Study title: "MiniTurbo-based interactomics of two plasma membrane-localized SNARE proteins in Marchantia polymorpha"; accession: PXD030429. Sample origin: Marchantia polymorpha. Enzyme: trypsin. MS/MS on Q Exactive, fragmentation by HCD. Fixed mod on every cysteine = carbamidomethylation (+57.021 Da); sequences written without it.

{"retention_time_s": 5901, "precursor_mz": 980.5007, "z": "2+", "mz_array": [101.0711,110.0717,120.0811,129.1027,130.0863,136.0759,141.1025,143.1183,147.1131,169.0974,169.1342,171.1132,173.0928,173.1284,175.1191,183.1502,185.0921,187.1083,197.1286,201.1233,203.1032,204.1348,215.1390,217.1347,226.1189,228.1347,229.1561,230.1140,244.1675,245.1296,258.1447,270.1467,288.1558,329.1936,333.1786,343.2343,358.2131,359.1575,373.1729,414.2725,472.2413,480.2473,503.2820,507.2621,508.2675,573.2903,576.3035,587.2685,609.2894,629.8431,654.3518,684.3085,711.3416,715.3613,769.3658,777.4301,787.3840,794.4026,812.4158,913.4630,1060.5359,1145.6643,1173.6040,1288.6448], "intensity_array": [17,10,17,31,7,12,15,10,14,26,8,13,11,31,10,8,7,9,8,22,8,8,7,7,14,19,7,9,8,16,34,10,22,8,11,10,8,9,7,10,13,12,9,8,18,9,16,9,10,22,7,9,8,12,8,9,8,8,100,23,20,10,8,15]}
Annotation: [(147.1131, "y1"), (204.1348, "y2"), (333.1786, "y3"), (503.2820, "y5"), (715.3613, "y7"), (812.4158, "y8"), (913.4630, "y9"), (1060.5359, "y10"), (1173.6040, "y11"), (1288.6448, "y12"), (201.1233, "b2"), (258.1447, "b3"), (573.2903, "b6"), (787.3840, "b8"), (129.1027, "y1-H2O"), (130.0863, "y1-NH3"), (187.1083, "y2-NH3"), (794.4026, "y8-H2O"), (654.3518, "b7-H2O"), (769.3658, "b8-H2O"), (173.1284, "a2"), (143.1183, "GL-CO internal"), (171.1132, "GL internal"), (373.1729, "GLSD internal"), (480.2473, "PPDAV internal"), (609.2894, "PPDAVE internal"), (120.0811, "F immonium")]
Top candidate: TVGLSDVDLFTPPDAVEGK, 0.99
Modifications: none
Chemical formula: C87H138N20O31
Calculated mass: 1958.9837 Da
Share of listed intensity explained: 52%
Backbone bonds with an ion: 13 of 18
Species: Marchantia polymorpha